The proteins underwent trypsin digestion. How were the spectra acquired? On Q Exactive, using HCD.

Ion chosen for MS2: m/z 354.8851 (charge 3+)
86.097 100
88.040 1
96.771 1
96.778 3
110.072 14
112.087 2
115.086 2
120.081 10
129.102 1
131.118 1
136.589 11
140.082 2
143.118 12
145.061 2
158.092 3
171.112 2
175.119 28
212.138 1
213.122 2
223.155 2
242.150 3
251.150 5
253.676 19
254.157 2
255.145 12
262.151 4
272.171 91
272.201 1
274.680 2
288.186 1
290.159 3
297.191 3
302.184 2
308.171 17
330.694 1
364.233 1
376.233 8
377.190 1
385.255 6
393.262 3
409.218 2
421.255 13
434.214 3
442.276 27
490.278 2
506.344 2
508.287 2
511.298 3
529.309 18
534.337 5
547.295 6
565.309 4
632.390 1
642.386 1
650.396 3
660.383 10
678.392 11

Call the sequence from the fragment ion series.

Precursor (3+) at m/z 354.8851: neutral mass 1061.633 Da.

y-ion ladder, read starting at the C-terminus, from H2O plus a proton (19.018):
y1 175.119: +156.101 = R
y2 272.171: +97.052 = P
y3 385.255: +113.084 = L/I
y4 442.276: +57.021 = G
y5 529.309: +87.033 = S
y6 642.386: +113.077 = L/I
The last y ion falls 420.25 short of MH+, which corresponds to an open gap

b ions in order from the N-terminus, measured from a proton (1.007):
b2 171.112: +170.105 = possibly A + V, or G + L/I
b3 308.171: +137.059 = H
b4 421.255: +113.084 = L/I
b5 534.337: +113.082 = L/I
b7 678.392: +144.055 = possibly G + S
Taking water and the last b ion from MH+ leaves 366.24 = an open gap

So far the sequence reads <170.105>HLLSGLPR, with masses in place of the unread parts. Leu and Ile weigh the same, so both are written L.

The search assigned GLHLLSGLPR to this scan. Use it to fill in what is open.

170.105 = GL (calculated 170.106)
Its calculated mass is 1061.635 Da, and the precursor gives 1061.633.

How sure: secure
Interpreted peaks:
| m/z | ion |
|---|---|
| 86.097 | immonium L/I |
| 110.072 | immonium H |
| 112.087 | immonium R-NH3 |
| 136.589 | y2++ |
| 143.118 | a2 |
| 145.061 | int SG |
| 158.092 | y1-NH3 |
| 171.112 | b2 |
| 175.119 | y1 |
| 223.155 | int LH-CO |
| 251.150 | int LH |
| 255.145 | y2-NH3 |
| 272.171 | y2 |
| 290.159 | b3-H2O |
| 302.184 | b6-H2O++ |
| 308.171 | b3 |
| 330.694 | b7-H2O++ |
| 364.233 | int LHL |
| 385.255 | y3 |
| 393.262 | a4 |
| 421.255 | b4 |
| 442.276 | y4 |
| 506.344 | a5 |
| 511.298 | y5-H2O |
| 529.309 | y5 |
| 534.337 | b5 |
| 642.386 | y6 |
| 650.396 | a7 |
| 660.383 | b7-H2O |
| 678.392 | b7 |